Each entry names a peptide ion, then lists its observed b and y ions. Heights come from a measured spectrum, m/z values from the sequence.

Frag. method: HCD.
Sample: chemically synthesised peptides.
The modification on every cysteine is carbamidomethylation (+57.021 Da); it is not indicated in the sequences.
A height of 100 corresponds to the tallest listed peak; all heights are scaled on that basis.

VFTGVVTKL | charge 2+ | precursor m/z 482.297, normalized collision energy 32
[132.102:9.5] y(1)
[247.144:49.6] b(2)
[260.197:43.6] y(2)
[348.192:5.2] b(3)
[361.245:51.1] y(3)
[405.213:9.2] b(4)
[416.750:2.3] b(8)^2+
[460.313:32.1] y(4)
[504.282:5.8] b(5)
[559.381:6.9] y(5)
[616.403:32.1] y(6)
[704.398:2.1] b(7)
[717.451:100.0] y(7)
[864.519:34.5] y(8)

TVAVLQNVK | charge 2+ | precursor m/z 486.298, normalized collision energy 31
[147.113:15.5] y(1)
[201.123:48.3] b(2)
[272.160:19.5] b(3)
[301.187:1.7] y(5)^2+
[360.224:7.4] y(3)
[371.229:2.1] b(4)
[488.283:10.1] y(4)
[601.367:28.6] y(5)
[700.435:19.1] y(6)
[771.472:100.0] y(7)

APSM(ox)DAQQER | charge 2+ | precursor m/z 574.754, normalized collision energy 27
[169.097:10.9] b(2)
[175.119:8.4] y(1)
[256.129:4.3] b(3)
[304.162:3.8] y(2)
[403.165:3.8] b(4)
[432.220:8.2] y(3)
[447.193:1.8] y(7)^2+
[490.709:7.8] y(8)^2+
[518.192:5.2] b(5)
[539.235:100.0] y(9)^2+
[560.279:8.3] y(4)
[631.316:17.8] y(5)
[746.343:21.0] y(6)
[893.378:9.8] y(7)
[980.410:32.1] y(8)

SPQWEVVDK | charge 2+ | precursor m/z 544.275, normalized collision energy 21
[147.113:11.6] y(1)
[185.092:30.1] b(2)
[262.140:28.3] y(2)
[313.151:11.7] b(3)
[361.208:20.9] y(3)
[452.232:72.0] y(7)^2+
[460.277:18.5] y(4)
[499.230:14.7] b(4)
[500.759:100.0] y(8)^2+
[589.319:33.7] y(5)
[628.273:11.2] b(5)
[727.341:13.9] b(6)
[775.398:77.1] y(6)
[826.409:13.0] b(7)
[903.457:47.9] y(7)
[941.436:12.6] b(8)
[1000.510:2.6] y(8)

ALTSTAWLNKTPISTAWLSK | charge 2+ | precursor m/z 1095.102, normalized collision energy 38
[147.113:41.8] y(1)
[185.128:47.0] b(2)
[234.145:100.0] y(2)
[286.176:50.3] b(3)
[347.229:53.3] y(3)
[474.256:6.1] b(5)
[533.308:53.5] y(4)
[545.293:22.0] b(6)
[604.345:9.2] y(5)
[705.393:11.6] y(6)
[731.372:11.5] b(7)
[792.425:27.2] y(7)
[844.456:7.9] b(8)
[1002.562:58.6] y(9)
[1103.609:30.2] y(10)
[1187.642:18.9] b(11)
[1231.704:8.1] y(11)
[1458.832:11.2] y(13)

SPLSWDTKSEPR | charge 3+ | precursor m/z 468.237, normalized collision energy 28
[175.119:2.7] y(1)
[185.092:26.2] b(2)
[244.627:0.3] y(4)^2+
[272.172:53.3] y(2)
[298.176:11.5] b(3)
[308.674:5.5] y(5)^2+
[359.198:58.2] y(6)^2+
[385.208:4.7] b(4)
[401.214:3.7] y(3)
[416.712:6.6] y(7)^2+
[458.232:0.4] b(8)^2+
[488.246:44.5] y(4)
[501.748:1.5] b(9)^2+
[509.751:25.0] y(8)^2+
[553.267:100.0] y(9)^2+
[566.269:1.3] b(10)^2+
[571.287:1.2] b(5)
[609.809:97.6] y(10)^2+
[614.796:1.2] b(11)^2+
[616.341:6.4] y(5)
[658.336:15.6] y(11)^2+
[686.314:8.1] b(6)
[717.389:8.6] y(6)
[832.416:9.6] y(7)
[915.457:0.3] b(8)
[1018.495:2.0] y(8)
[1105.527:1.8] y(9)

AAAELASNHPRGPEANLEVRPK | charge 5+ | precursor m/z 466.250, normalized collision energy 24
[143.081:71.3] b(2)
[147.113:3.8] y(1)
[214.119:10.2] b(3)
[244.166:3.1] y(2)
[250.171:10.2] y(4)^2+
[314.692:2.3] y(5)^2+
[343.161:3.8] b(4)
[371.235:6.4] y(6)^2+
[400.267:3.6] y(3)
[428.256:2.2] y(7)^2+
[456.245:2.3] b(5)
[488.276:10.8] y(13)^3+
[499.335:19.7] y(4)
[527.282:2.2] b(6)
[533.962:5.2] y(14)^3+
[571.976:7.4] y(15)^3+
[600.987:40.6] y(16)^3+
[614.314:3.4] b(7)
[624.666:74.4] y(17)^3+
[628.378:14.6] y(5)
[643.326:11.7] b(19)^3+
[662.361:100.0] y(18)^3+
[705.375:22.2] y(19)^3+
[731.910:6.7] y(13)^2+
[741.462:2.6] y(6)

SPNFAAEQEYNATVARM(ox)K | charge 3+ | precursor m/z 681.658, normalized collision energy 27
[185.092:15.2] b(2)
[299.135:9.9] b(3)
[361.205:2.3] y(6)^2+
[446.203:16.2] b(4)
[450.249:2.7] y(3)
[453.745:2.5] y(8)^2+
[517.241:9.9] b(5)
[521.286:10.9] y(4)
[535.277:6.1] y(9)^2+
[588.278:3.5] b(6)
[599.798:6.1] y(10)^2+
[620.355:7.4] y(5)
[663.827:11.5] y(11)^2+
[717.320:3.1] b(7)
[721.403:15.6] y(6)
[728.348:23.2] y(12)^2+
[763.867:61.9] y(13)^2+
[792.440:12.0] y(7)
[799.386:100.0] y(14)^2+
[845.379:3.2] b(8)
[872.920:62.7] y(15)^2+
[906.483:12.8] y(8)
[929.941:60.4] y(16)^2+
[974.421:11.4] b(9)
[1069.546:8.4] y(9)
[1198.589:2.5] y(10)

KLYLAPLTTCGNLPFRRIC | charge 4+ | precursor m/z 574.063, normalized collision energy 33
[179.048:73.8] y(1)
[242.186:5.7] b(2)
[292.133:4.5] y(2)
[295.189:3.0] b(5)^2+
[343.715:9.5] b(6)^2+
[400.257:1.9] b(7)^2+
[405.250:4.6] b(3)
[424.732:4.8] y(6)^2+
[431.550:5.8] y(10)^3+
[448.234:2.8] y(3)
[450.781:1.6] b(8)^2+
[465.232:5.4] y(11)^3+
[481.274:4.4] y(7)^2+
[518.334:12.5] b(4)
[538.295:6.1] y(8)^2+
[566.806:61.4] y(9)^2+
[568.961:8.0] y(14)^3+
[589.371:97.6] b(5)
[646.821:100.0] y(10)^2+
[697.345:95.2] y(11)^2+
[747.869:94.6] y(12)^2+
[771.921:4.5] b(14)^2+
[799.508:17.7] b(7)
[804.411:20.3] y(13)^2+
[852.937:8.8] y(14)^2+
[900.555:3.1] b(8)

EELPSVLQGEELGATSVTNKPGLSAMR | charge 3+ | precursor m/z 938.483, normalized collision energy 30
[175.119:12.8] y(1)
[259.092:86.7] b(2)
[372.177:16.7] b(3)
[377.197:2.3] y(3)
[464.229:10.4] y(4)
[634.334:2.6] y(6)
[655.330:8.4] b(6)
[681.364:7.8] y(13)^2+
[716.882:2.5] y(14)^2+
[731.387:100.0] y(7)
[745.393:13.7] y(15)^2+
[801.935:9.4] y(16)^2+
[859.482:9.3] y(8)
[866.457:10.7] y(17)^2+
[896.472:2.7] b(8)
[930.978:8.9] y(18)^2+
[953.494:9.0] b(9)
[959.489:47.8] y(19)^2+
[973.525:13.1] y(9)
[1023.518:30.9] y(20)^2+
[1074.572:26.0] y(10)
[1080.060:35.2] y(21)^2+
[1129.594:9.8] y(22)^2+
[1173.110:10.3] y(23)^2+
[1173.641:33.1] y(11)
[1221.636:32.6] y(24)^2+
[1260.673:12.2] y(12)
[1361.721:12.0] y(13)
[1489.779:12.2] y(15)

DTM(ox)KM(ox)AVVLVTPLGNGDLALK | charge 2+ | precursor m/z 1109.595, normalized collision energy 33
[147.113:11.7] y(1)
[260.197:16.4] y(2)
[331.234:11.4] y(3)
[364.117:19.7] b(3)
[444.318:24.7] y(4)
[492.212:13.9] b(4)
[559.345:8.1] y(5)
[616.366:14.5] y(6)
[639.248:12.2] b(5)
[710.285:10.9] b(6)
[787.431:27.6] y(8)
[809.353:19.4] b(7)
[908.422:13.9] b(8)
[928.040:7.0] y(18)^2+
[997.568:100.0] y(10)
[1021.506:8.3] b(9)
[1098.615:72.9] y(11)
[1120.574:8.3] b(10)
[1197.684:34.0] y(12)
[1310.768:54.5] y(13)
[1409.836:56.4] y(14)
[1508.905:17.7] y(15)
[1579.942:26.4] y(16)

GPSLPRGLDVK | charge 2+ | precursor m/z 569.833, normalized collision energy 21
[147.113:10.6] y(1)
[155.081:1.8] b(2)
[242.114:1.8] b(3)
[246.181:100.0] y(2)
[355.198:2.3] b(4)
[361.208:1.4] y(3)
[447.246:0.7] b(9)^2+
[449.279:1.7] y(8)^2+
[492.795:2.3] y(9)^2+
[496.780:1.6] b(10)^2+
[531.314:0.4] y(5)
[608.352:0.6] b(6)
[778.457:1.1] b(8)
[784.468:7.5] y(7)
[893.484:82.8] b(9)
[897.552:0.7] y(8)
[984.584:2.0] y(9)
[992.552:9.9] b(10)

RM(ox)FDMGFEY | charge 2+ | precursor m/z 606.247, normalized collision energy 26
[182.081:73.8] y(1)
[283.623:0.5] b(4)^2+
[304.144:1.6] b(2)
[311.124:13.8] y(2)
[349.143:0.9] b(5)^2+
[377.654:8.8] b(6)^2+
[451.188:9.4] b(7)^2+
[458.192:2.1] y(3)
[515.710:6.4] b(8)^2+
[566.239:14.2] b(4)
[646.254:0.9] y(5)
[697.280:19.6] b(5)
[754.301:85.4] b(6)
[901.370:100.0] b(7)
[1030.412:79.5] b(8)